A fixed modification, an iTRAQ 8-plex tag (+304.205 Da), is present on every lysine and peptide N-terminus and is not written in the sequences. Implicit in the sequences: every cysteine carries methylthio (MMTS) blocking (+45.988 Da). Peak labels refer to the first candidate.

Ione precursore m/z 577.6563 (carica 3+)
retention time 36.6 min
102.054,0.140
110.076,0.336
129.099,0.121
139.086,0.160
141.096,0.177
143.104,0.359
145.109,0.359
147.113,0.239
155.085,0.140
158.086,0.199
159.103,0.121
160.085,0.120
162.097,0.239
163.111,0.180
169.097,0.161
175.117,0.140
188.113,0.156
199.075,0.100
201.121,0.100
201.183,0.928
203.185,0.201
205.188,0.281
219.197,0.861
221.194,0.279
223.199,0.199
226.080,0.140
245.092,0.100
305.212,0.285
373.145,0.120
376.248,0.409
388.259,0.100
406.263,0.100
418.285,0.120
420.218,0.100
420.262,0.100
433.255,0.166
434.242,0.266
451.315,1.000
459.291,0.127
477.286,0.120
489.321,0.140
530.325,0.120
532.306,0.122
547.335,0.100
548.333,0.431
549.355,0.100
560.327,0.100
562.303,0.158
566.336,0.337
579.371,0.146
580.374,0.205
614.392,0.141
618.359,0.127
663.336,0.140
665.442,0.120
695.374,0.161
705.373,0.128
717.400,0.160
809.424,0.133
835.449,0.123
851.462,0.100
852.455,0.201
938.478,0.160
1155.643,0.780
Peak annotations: 451.32 [y1 +K] | 566.34 [y2 +D] | 376.25 [b1 +A] | 477.29 [b2 +T] | 548.33 [b3 +A] | 809.42 [b5 +FN] | 938.48 [b6 +E] | 459.29 [b2-H2O] | 530.33 [b3-H2O] | 102.05 [Imm-E] | 305.21 [cleaved tag]
Ranked matches:
1) ATAFNEQVDK | high, 99%
Theoretical neutral mass: 1729.9460 Da | Precursor mass error: +0.6 ppm | Explained intensity: 23% | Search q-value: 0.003 | Species: Homo sapiens | Observed mass: 1729.947 Da | Order not shown by the fragments: F4-N5, Q7-V8

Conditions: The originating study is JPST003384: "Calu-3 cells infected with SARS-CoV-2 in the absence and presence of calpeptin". The material is from Homo sapiens. The sample: strain: Calu-3; material: cells. The peptides result from digestion with trypsin. Instrument = TripleTOF 5600.